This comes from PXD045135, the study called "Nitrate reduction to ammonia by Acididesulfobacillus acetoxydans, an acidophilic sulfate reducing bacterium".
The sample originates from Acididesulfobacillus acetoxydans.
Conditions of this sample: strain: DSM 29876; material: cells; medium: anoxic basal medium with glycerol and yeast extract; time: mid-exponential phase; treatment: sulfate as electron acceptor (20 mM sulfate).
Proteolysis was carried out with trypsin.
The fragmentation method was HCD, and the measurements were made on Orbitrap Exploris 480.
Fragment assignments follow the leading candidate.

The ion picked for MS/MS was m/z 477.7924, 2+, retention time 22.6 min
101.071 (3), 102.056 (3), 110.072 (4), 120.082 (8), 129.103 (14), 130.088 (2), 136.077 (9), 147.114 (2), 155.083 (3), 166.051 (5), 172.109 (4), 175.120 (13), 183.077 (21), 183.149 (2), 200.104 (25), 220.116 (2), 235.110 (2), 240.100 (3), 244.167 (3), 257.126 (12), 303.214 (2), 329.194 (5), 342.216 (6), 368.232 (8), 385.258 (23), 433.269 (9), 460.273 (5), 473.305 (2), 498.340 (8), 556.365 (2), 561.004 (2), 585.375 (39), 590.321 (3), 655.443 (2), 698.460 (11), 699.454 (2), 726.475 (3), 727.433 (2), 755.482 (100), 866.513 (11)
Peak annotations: 175.120 (y1 +R) | 385.258 (y3 +PL) | 498.340 (y4 +I) | 585.375 (y5 +S) | 698.460 (y6 +L) | 755.482 (y7 +G) | 200.104 (b2 +AQ) | 257.126 (b3 +G) | 368.232 (y3-NH3) | 866.513 (y8-NH3) | 433.269 (y8-H2O^2+) | 183.077 (b2-NH3) | 240.100 (b3-NH3) | 172.109 (a2) | 101.071 (imm Q)
Possible identities:
- AQGLSIPLR: secure, 99%
Modifications: none
Molecular formula: C42H75N13O12
Matched intensity: 75%
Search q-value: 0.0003
Source protein: Alanine racemase (DEACI_1339, A0A8S0XB27)
Precursor neutral mass: 953.570 Da
Residues whose order the peaks leave open: A1-Q2, P7-L8